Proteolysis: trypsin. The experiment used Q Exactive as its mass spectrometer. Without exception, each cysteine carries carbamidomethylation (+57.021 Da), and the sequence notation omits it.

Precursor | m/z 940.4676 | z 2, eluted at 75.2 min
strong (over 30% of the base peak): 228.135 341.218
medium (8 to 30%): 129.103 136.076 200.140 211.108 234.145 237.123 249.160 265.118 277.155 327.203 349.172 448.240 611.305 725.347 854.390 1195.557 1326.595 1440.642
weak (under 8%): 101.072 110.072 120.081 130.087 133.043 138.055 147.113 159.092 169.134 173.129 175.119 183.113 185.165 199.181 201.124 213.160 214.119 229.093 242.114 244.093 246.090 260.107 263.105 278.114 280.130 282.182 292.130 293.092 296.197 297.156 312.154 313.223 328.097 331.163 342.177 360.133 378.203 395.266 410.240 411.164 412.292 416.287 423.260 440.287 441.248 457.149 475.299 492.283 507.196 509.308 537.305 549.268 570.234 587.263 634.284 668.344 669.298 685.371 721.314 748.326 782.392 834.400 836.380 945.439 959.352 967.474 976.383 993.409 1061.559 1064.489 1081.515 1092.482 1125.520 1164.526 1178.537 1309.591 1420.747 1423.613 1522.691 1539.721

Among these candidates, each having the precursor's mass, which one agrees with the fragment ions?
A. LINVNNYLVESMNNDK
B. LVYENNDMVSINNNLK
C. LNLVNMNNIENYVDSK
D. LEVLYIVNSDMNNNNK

Candidate C. Matched b and y ions stand at 6 for A, 3 for B, 17 for C and 1 for D.

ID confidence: confident
Assigned peaks: 228.135 -> b2, 341.218 -> b3, 854.390 -> y7, 349.172 -> y3, 234.145 -> y2, 1440.642 -> y12, 1195.557 -> y10, 725.347 -> y6, 136.076 -> imm Y, 200.140 -> a2, 448.240 -> y4, 611.305 -> y5, 327.203 -> int NLV, 1326.595 -> y11, 211.108 -> b2-NH3, 129.103 -> y1-H2O, 1081.515 -> y9, 967.474 -> y8, 1423.613 -> y12-NH3, 185.165 -> int LV-CO, 147.113 -> y1, 1539.721 -> y13, 213.160 -> int LV, 1178.537 -> y10-NH3, 537.305 -> b5-NH3, 440.287 -> b4, 412.292 -> a4, 836.380 -> y7-H2O, 342.177 -> int NNI, 313.223 -> a3, 214.119 -> int VN, 1064.489 -> y9-NH3, 246.090 -> int NM, 229.093 -> int NN, 130.087 -> y1-NH3, 331.163 -> y3-H2O, 1522.691 -> y13-NH3, 278.114 -> int NY, 360.133 -> int NMN, 441.248 -> int NLVN, 668.344 -> b6-NH3, 244.093 -> int EN, 685.371 -> b6, 423.260 -> b4-NH3, 782.392 -> b7-NH3